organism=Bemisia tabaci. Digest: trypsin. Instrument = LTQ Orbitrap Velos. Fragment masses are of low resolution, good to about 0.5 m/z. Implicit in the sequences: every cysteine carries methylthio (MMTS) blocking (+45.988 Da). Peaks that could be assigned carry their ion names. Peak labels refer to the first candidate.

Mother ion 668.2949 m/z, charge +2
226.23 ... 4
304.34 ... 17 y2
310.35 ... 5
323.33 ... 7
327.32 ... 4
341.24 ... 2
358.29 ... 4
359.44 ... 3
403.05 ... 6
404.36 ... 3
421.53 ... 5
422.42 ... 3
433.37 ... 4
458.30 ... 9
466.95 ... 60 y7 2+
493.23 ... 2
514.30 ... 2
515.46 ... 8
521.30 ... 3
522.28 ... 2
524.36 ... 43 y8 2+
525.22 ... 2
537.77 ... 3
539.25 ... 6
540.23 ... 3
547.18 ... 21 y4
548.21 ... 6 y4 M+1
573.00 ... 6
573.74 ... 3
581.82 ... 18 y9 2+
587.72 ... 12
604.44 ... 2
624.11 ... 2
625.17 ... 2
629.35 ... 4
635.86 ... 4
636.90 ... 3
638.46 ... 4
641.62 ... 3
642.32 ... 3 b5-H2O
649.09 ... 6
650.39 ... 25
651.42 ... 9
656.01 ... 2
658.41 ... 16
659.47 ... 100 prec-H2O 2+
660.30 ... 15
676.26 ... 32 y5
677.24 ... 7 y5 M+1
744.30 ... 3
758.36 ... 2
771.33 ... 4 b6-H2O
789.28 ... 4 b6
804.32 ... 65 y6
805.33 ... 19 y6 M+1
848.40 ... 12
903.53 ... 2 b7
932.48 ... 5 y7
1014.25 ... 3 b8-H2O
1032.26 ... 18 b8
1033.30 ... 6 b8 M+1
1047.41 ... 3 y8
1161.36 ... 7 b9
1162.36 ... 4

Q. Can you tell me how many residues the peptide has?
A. The peptide has 10 residues.

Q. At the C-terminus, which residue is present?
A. R, that is, arginine.

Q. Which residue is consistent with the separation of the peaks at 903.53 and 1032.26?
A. The peaks are 128.73 apart, matching glutamate (E) with residue mass 129.04.

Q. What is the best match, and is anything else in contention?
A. [Acetyl]-MDDKKENEER
Estimated confidence: secure
Alternative assignments: none